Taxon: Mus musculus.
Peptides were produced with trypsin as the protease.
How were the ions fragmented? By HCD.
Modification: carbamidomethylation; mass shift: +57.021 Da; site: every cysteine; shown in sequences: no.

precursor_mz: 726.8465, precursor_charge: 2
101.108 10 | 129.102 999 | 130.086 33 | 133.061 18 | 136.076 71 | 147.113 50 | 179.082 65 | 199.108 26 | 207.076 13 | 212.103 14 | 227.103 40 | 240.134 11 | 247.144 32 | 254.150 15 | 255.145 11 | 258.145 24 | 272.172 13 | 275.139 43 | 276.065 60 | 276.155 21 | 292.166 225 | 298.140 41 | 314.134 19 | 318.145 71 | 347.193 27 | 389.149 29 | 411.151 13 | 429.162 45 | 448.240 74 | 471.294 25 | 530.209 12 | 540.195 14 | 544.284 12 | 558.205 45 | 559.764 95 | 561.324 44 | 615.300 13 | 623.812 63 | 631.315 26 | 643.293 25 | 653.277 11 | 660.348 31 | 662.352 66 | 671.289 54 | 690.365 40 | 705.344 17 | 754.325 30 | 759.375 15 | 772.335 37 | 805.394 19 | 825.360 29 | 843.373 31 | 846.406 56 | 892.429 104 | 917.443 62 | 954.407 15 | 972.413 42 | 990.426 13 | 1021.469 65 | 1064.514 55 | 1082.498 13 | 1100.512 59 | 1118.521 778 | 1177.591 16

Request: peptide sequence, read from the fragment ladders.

Converting the precursor at m/z 726.8465 (2+) to neutral mass gives 1451.678 Da.

We read the y series from the C-terminus, starting from water plus a proton (19.018):
y1 147.113: +128.095 = K
y2 276.155: +129.042 = E
y3 347.193: +71.038 = A
y4 448.240: +101.047 = T
y5 561.324: +113.084 = L/I
y6 690.365: +129.041 = E
y7 805.394: +115.029 = D
y8 892.429: +87.035 = S
y9 1021.469: +129.040 = E
y10 1118.521: +97.052 = P
From the last y ion up to MH+: 334.16 = a stretch that the mass alone does not identify

The steps fix [gap 334.16]PESDELTAEK, where a mass stands for residues that they leave open. L = Leu or Ile.

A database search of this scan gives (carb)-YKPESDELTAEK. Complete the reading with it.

334.16 = (carb)-YK (calculated 334.164)
The whole peptide comes to 1451.678 Da, against 1451.678 measured.

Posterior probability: 0.90
Peak identities: 147.113 = y_1+, 276.155 = y_2+, 347.193 = y_3+, 448.240 = y_4+, 561.324 = y_5+, 690.365 = y_6+, 805.394 = y_7+, 892.429 = y_8+, 1021.469 = y_9+, 1118.521 = y_10+, 559.764 = y_10++, 623.812 = y_11++, 207.076 = b_1+, 129.102 = y_1-H2O+, 130.086 = y_1-NH3+, 258.145 = y_2-H2O+, 1100.512 = y_10-H2O+, 615.300 = y_11-NH3++, 318.145 = b_2-NH3+, 179.082 = a_1+, 199.108 = int PE-CO, 227.103 = int PE, 314.134 = int PES, 429.162 = int PESD, 558.205 = int PESDE, 671.289 = int PESDEL, 101.108 = immonium K, 136.076 = immonium Y